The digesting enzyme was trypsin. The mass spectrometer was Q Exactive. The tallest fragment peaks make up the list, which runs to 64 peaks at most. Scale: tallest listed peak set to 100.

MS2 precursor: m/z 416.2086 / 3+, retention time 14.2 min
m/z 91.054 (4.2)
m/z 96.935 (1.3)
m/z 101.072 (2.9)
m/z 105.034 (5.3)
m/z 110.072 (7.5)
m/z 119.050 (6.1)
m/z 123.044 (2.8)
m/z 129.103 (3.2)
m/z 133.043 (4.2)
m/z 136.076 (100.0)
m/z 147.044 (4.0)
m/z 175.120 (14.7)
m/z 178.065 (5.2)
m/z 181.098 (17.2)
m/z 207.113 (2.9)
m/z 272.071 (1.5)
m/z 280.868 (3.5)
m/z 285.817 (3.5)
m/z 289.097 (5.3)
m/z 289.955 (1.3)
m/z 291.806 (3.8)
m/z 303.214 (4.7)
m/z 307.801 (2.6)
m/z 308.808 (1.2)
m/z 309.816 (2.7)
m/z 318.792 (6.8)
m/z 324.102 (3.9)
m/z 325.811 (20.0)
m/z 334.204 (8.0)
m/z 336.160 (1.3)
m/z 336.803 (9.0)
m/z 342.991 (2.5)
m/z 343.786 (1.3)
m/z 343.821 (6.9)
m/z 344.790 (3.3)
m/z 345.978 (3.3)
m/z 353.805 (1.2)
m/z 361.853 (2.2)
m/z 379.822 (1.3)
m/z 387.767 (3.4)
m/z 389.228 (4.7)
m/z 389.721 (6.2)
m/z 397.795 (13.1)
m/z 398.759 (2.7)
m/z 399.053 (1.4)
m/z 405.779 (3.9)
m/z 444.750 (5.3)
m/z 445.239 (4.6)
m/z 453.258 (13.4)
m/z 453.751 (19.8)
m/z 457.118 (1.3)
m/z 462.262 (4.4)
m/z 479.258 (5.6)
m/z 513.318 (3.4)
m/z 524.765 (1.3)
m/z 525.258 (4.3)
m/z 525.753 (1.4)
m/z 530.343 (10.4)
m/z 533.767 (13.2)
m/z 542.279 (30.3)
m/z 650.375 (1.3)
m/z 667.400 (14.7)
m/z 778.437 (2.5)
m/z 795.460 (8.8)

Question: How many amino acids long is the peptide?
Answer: Peptide length = 9 residues.

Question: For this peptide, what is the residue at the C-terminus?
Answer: Arginine, written R.

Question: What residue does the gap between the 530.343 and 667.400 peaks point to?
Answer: Between the peaks lies a gap of 137.057, matching histidine (H), for which the residue mass is 137.059.

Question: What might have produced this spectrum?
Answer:
  YC[+57.0215]QQHNLKR	0.99

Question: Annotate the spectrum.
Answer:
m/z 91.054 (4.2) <none>
m/z 96.935 (1.3) <none>
m/z 101.072 (2.9) <Q immonium>
m/z 105.034 (5.3) <none>
m/z 110.072 (7.5) <H immonium>
m/z 119.050 (6.1) <none>
m/z 123.044 (2.8) <none>
m/z 129.103 (3.2) <none>
m/z 133.043 (4.2) <C(cam) immonium>
m/z 136.076 (100.0) <Y immonium>
m/z 147.044 (4.0) <none>
m/z 175.120 (14.7) <y1+>
m/z 178.065 (5.2) <none>
m/z 181.098 (17.2) <none>
m/z 207.113 (2.9) <none>
m/z 272.071 (1.5) <none>
m/z 280.868 (3.5) <none>
m/z 285.817 (3.5) <none>
m/z 289.097 (5.3) <int C[+57.0215]Q>
m/z 289.955 (1.3) <none>
m/z 291.806 (3.8) <none>
m/z 303.214 (4.7) <y2+>
m/z 307.801 (2.6) <none>
m/z 308.808 (1.2) <none>
m/z 309.816 (2.7) <none>
m/z 318.792 (6.8) <none>
m/z 324.102 (3.9) <b2+>
m/z 325.811 (20.0) <none>
m/z 334.204 (8.0) <y5++>
m/z 336.160 (1.3) <none>
m/z 336.803 (9.0) <none>
m/z 342.991 (2.5) <none>
m/z 343.786 (1.3) <none>
m/z 343.821 (6.9) <none>
m/z 344.790 (3.3) <none>
m/z 345.978 (3.3) <none>
m/z 353.805 (1.2) <none>
m/z 361.853 (2.2) <y8+++>
m/z 379.822 (1.3) <none>
m/z 387.767 (3.4) <none>
m/z 389.228 (4.7) <none>
m/z 389.721 (6.2) <y6-NH3++>
m/z 397.795 (13.1) <none>
m/z 398.759 (2.7) <none>
m/z 399.053 (1.4) <none>
m/z 405.779 (3.9) <none>
m/z 444.750 (5.3) <none>
m/z 445.239 (4.6) <none>
m/z 453.258 (13.4) <none>
m/z 453.751 (19.8) <y7-NH3++>
m/z 457.118 (1.3) <none>
m/z 462.262 (4.4) <y7++>
m/z 479.258 (5.6) <none>
m/z 513.318 (3.4) <y4-NH3+>
m/z 524.765 (1.3) <none>
m/z 525.258 (4.3) <none>
m/z 525.753 (1.4) <none>
m/z 530.343 (10.4) <y4+>
m/z 533.767 (13.2) <y8-NH3++>
m/z 542.279 (30.3) <y8++>
m/z 650.375 (1.3) <y5-NH3+>
m/z 667.400 (14.7) <y5+>
m/z 778.437 (2.5) <y6-NH3+>
m/z 795.460 (8.8) <y6+>